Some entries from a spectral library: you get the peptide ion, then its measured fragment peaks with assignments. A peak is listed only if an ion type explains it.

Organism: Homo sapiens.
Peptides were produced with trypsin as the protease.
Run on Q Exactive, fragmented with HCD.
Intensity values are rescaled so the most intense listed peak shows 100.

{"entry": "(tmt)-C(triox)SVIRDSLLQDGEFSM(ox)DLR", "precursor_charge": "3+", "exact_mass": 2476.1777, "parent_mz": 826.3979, "mz_array": [120.081,158.093,175.119,230.170,270.193,271.176,272.135,288.203,341.157,359.168,381.164,385.220,418.729,450.186,468.197,472.252,476.243,510.753,519.759,539.271,549.255,567.266,573.301,637.299,680.349,720.368,784.365,836.451,906.433,951.476,970.431,1020.496,1021.458,1038.510,1085.462,1123.598,1149.518,1151.600,1262.604], "intensity_array": [12,6,30,33,11,7,9,100,17,15,36,14,8,22,32,19,6,9,7,49,32,31,8,8,10,18,7,6,39,9,9,7,25,10,6,9,16,8,11], "label": ["imm. F","y1-NH3","y1","cleaved tag","y2-H2O","y2-NH3","internal-RD","y2","internal-RDS-H2O","internal-RDS","b1","y3-H2O","b5 2+","b2-H2O","b2","internal-IRDS","b6 2+","b7-H2O 2+","b7 2+","a3","b3-H2O","b3","y5-CH4SO","y5","b4","y6-CH4SO","y6","b5","y8-CH4SO","b6","y8","b7-H2O","y9-CH4SO","b7","y9","a8","y10-CH4SO","b8","y11-CH4SO"]}
Confidence: 0.90

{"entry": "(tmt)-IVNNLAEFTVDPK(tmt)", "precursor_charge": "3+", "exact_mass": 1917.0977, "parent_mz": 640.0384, "mz_array": [120.081,173.129,201.087,201.124,221.129,230.170,231.113,237.168,249.123,315.259,343.254,376.276,442.322,473.329,556.366,588.356,642.413,669.408,670.409,687.426,755.499,783.493,837.504,854.530,955.575,966.551,983.574,1213.681], "intensity_array": [18,5,5,1,2,28,5,4,6,5,14,31,10,100,17,10,7,3,59,3,5,17,2,15,2,2,14,2], "label": ["imm. F","internal-TV-CO","internal-AE","internal-TV","internal-FT-CO","cleaved tag","internal-FT-H2O","y2 2+","internal-FT","a1","b1","y1","b2","y2","b3","y3","a4","y4-H2O","b4","y4","a5","b5","b6-NH3","b6","a7","b7-NH3","b7","b9-H2O"]}
Confidence: 0.99

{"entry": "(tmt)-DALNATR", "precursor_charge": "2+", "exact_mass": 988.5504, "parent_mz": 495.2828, "mz_array": [158.092,173.092,175.119,230.170,259.140,276.167,299.171,345.198,347.203,388.240,416.234,444.221,461.246,486.278,501.324,529.317,574.333,615.366,643.361,645.367,686.404,714.399,815.448], "intensity_array": [25,4,71,100,17,9,4,33,4,9,58,10,3,10,12,47,5,9,67,70,10,26,4], "label": ["y1-NH3","internal-AT","y1","cleaved tag","y2-NH3","y2","internal-ALN","b1","y3","a2","b2","y4-NH3","y4","precursor-H2O 2+","a3","b3","y5","a4","b4","y6","a5","b5","b6"]}
Confidence: 0.99

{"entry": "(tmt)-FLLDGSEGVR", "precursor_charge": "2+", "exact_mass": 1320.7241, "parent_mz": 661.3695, "mz_array": [120.081,157.097,158.092,175.119,187.071,230.170,257.161,314.183,331.208,349.243,377.238,460.251,462.327,490.323,586.295,603.408,604.305,718.434,719.333,775.457,832.418,834.493,844.481,862.487,945.502,991.531,1048.554], "intensity_array": [12,3,13,42,3,100,6,8,33,17,34,3,7,26,4,14,89,33,10,8,15,2,8,10,15,10,15], "label": ["imm. F","internal-GV","y1-NH3","y1","internal-EG","cleaved tag","y2-NH3","y3-NH3","y3","a1","b1","y4","a2","b2","y6-H2O","b3","y6","b4","y7","b5","y8","a6","b6-H2O","b6","y9","b7","b8"]}
Confidence: 0.99

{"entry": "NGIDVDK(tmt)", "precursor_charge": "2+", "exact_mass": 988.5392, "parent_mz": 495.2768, "mz_array": [143.118,144.077,155.045,171.113,172.071,201.124,229.118,230.170,267.145,268.128,285.155,286.139,376.275,383.157,400.181,473.295,491.302,590.370,687.388,705.398], "intensity_array": [8,24,2,5,74,2,2,74,5,17,28,7,100,3,3,2,70,36,5,73], "label": ["internal-GI-CO","a2","b2-NH3","internal-GI","b2","internal-ID-CO","internal-ID","cleaved tag","b3-H2O","b3-NH3","b3","internal-GID","y1","b4-NH3","b4","y2-H2O","y2","y3","y4-H2O","y4"]}
Confidence: 0.98